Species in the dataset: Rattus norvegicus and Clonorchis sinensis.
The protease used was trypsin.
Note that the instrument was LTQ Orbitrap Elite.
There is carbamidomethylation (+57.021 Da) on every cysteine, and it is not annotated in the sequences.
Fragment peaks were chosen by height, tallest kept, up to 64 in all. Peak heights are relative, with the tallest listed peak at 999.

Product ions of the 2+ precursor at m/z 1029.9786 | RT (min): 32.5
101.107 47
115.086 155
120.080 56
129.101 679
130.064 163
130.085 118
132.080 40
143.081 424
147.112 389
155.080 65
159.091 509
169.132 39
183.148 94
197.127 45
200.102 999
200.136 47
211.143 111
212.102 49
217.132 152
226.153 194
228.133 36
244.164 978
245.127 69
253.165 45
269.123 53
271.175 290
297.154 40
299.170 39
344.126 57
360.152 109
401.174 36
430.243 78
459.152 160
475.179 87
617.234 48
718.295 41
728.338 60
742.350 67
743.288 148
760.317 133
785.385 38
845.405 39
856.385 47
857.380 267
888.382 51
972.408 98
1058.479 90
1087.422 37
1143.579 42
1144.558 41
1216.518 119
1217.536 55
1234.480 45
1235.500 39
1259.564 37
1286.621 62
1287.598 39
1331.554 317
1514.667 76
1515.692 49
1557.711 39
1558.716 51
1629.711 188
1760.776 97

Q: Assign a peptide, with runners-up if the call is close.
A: AAGVPFDDERIPMDDWPK (99%)

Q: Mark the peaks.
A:
imm(K) 101.107
a(2) 115.086
imm(F) 120.080
y(1)-H2O 129.101
y(1)-NH3 130.085
b(2) 143.081
y(1) 147.112
imm(W) 159.091
int VP-CO 169.132
int IP-CO 183.148
int VP 197.127
b(3) 200.102
int IP 211.143
int PF-CO 217.132
y(2)-H2O 226.153
int AGV 228.133
y(2) 244.164
int PF 245.127
a(4) 271.175
b(4) 299.170
int PMD 344.126
int PFD 360.152
int DER 401.174
y(3) 430.243
int PMDD 459.152
int PFDD 475.179
int PFDDER 760.317
y(7) 888.382
b(10) 1058.479
y(10) 1286.621
b(14) 1514.667
b(15) 1629.711
y(14) 1760.776

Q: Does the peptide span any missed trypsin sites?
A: The count is 1, after R10.

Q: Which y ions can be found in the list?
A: y1, y2, y3, y7, y10 and y14.

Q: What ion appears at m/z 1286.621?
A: Assignment for m/z 1286.621: y(10), i.e. the last 10 residues (ERIPMDDWPK), charge 1+.